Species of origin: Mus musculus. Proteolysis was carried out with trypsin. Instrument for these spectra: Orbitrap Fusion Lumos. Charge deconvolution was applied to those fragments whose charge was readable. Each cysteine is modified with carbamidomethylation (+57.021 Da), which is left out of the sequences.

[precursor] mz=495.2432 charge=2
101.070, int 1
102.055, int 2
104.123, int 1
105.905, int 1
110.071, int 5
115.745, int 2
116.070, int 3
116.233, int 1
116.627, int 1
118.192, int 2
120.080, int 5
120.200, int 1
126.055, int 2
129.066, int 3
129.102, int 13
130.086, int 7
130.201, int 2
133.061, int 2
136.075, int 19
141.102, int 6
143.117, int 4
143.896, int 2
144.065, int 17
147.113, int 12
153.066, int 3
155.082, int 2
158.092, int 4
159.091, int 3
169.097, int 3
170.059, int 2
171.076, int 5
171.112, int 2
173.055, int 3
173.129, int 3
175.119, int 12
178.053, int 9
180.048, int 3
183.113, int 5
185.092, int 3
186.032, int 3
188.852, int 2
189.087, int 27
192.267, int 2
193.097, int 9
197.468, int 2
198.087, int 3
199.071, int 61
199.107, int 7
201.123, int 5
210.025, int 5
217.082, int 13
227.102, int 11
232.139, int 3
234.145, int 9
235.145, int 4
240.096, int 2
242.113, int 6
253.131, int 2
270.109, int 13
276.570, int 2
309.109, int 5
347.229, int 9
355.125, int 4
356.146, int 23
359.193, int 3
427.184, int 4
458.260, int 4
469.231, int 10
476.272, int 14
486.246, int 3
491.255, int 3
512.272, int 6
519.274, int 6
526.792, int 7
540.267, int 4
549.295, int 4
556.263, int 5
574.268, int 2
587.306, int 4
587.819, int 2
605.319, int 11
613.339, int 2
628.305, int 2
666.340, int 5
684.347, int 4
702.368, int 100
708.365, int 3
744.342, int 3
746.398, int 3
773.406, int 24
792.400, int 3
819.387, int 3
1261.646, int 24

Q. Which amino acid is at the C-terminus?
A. It is lysine (K).

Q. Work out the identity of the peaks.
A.
147.113: y1 +K
234.145: y2 +S
347.229: y3 +L
476.272: y4 +E
605.319: y5 +E
702.368: y6 +P
773.406: y7 +A
217.082: b2 +DT
129.102: y1-H2O
130.086: y1-NH3
458.260: y4-H2O
587.306: y5-H2O
199.071: b2-H2O
270.109: b3-H2O
189.087: a2
141.102: int. AP-CO
169.097: int. AP
173.129: int. LS-CO
183.113: int. LS-H2O
199.107: int. PE-CO
201.123: int. LS
227.102: int. PE
356.146: int. PEE
427.184: int. APEE
469.231: int. PEEL
556.263: int. PEELS
102.055: imm(E)

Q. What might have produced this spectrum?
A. DTAPEELSK, high

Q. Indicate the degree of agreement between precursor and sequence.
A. The theoretical value, m/z 495.2429, yields a relative error of +0.5 ppm.

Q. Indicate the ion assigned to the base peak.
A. The annotation at m/z 702.368 is y6, which stands for the last 6 residues (PEELSK), charge 1+.